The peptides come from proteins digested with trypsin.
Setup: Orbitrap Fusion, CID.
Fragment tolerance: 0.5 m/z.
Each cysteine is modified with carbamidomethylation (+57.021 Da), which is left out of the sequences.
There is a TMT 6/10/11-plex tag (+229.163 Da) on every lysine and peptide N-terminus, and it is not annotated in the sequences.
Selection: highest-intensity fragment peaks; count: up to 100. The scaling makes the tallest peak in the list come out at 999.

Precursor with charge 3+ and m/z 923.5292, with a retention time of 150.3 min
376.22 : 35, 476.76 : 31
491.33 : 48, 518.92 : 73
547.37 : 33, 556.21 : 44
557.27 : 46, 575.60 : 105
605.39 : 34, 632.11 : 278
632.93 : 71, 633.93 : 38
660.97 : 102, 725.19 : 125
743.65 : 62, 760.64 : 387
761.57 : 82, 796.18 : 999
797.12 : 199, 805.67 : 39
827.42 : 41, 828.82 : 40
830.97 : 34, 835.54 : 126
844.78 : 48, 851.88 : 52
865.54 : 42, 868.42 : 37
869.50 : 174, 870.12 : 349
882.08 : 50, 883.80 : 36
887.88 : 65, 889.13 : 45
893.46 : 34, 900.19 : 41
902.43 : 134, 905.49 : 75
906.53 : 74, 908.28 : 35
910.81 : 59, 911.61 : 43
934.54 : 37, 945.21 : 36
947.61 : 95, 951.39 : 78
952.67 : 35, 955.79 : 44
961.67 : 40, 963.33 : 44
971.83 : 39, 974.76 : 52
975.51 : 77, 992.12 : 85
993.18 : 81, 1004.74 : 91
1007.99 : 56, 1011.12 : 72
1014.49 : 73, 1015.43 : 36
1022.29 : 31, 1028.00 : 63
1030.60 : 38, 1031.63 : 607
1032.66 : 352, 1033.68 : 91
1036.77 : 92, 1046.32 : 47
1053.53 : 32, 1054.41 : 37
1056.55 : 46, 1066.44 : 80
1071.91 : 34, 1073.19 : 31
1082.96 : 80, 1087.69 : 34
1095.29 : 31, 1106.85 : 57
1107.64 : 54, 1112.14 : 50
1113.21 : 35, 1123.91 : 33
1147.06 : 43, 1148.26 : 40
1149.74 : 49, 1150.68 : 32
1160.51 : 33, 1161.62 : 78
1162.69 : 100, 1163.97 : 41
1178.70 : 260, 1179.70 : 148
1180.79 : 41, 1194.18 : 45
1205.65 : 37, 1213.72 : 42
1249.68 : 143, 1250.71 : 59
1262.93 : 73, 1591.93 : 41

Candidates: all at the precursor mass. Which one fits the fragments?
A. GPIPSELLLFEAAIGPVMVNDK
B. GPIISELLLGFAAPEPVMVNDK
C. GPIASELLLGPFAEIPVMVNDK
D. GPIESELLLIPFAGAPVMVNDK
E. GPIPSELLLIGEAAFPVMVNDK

Option E. Series b and y, matched ions: 9 for A, 9 for B, 9 for C, 8 for D and 14 for E.

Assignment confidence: confident
Peak identities: y1 +K (376.22), y2 +D (491.33), y3 +N (605.39), y5 +MV (835.54), y6 +V (934.54), y7 +P (1031.63), y8 +F (1178.70), y9 +A (1249.68), b8 (1036.77), b9 +L (1149.74), b9++ (575.60), b10 +I (1262.93), b10++ (632.11), b12++ +GE (725.19), b13++ +A (760.64), b14++ +A (796.18), b15++ +F (869.50), b19++ (1082.96), y8-NH3 (1161.62), y7 isotope (1032.66), b9 isotope (1150.68), y8 isotope (1179.70), y9 isotope (1250.71)